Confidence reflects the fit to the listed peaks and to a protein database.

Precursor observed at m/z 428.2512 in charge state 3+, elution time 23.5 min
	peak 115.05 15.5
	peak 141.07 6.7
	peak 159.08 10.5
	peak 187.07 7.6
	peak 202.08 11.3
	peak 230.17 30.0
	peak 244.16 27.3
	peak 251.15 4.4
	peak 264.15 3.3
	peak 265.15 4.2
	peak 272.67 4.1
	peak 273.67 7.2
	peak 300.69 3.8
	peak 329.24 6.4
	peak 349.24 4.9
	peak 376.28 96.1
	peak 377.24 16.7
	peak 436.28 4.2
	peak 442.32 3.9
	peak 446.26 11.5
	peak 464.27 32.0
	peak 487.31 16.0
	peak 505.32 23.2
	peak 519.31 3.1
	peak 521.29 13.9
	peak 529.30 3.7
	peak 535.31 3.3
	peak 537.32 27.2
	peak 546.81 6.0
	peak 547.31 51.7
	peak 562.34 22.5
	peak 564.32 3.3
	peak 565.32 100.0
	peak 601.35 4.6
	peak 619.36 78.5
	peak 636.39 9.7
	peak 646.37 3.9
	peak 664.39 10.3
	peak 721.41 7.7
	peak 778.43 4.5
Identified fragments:
mz,ion
376.28,y1 +K(+229.16)
505.32,y2 +E
562.34,y3 +G
619.36,y4 +G
377.24,b1 +(+229.16)-F
464.27,b2 +S
565.32,b3 +T
664.39,b4 +V
721.41,b5 +G
778.43,b6 +G
487.31,y2-H2O
244.16,y2-H2O^2+
272.67,y3-H2O^2+
601.35,y4-H2O
446.26,b2-H2O
547.31,b3-H2O
646.37,b4-H2O
349.24,a1
436.28,a2
537.32,a3
636.39,a4
115.05,internal-GG
159.08,internal-GE-CO
187.07,internal-GE
230.17,whole tag
Sequence: (+229.16)-FSTVGGEK(+229.16)
Chance of being right: 99%
PTMs: a TMT 6/10/11-plex tag on the N-terminus and a TMT 6/10/11-plex tag on K8; Formula: C52[13C]8H97N11[15N]2O17; Error: -1.3 ppm; Intensity explained: 88%; Backbone bonds with an ion: 7 of 7; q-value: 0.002; Residues the ladder does not order: none

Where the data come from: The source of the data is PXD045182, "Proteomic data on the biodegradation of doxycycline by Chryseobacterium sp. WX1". The biological material was derived from Chryseobacterium sp. P567. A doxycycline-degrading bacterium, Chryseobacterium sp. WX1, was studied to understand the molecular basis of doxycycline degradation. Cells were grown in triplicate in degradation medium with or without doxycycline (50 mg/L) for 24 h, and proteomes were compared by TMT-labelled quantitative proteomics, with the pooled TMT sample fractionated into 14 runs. Sample conditions: strain: WX1; material: cells; time: 24 h; medium: doxycycline degradation medium. Protease for the digest: trypsin. Peptides were fragmented with HCD and the spectra were recorded on Orbitrap Exploris 480.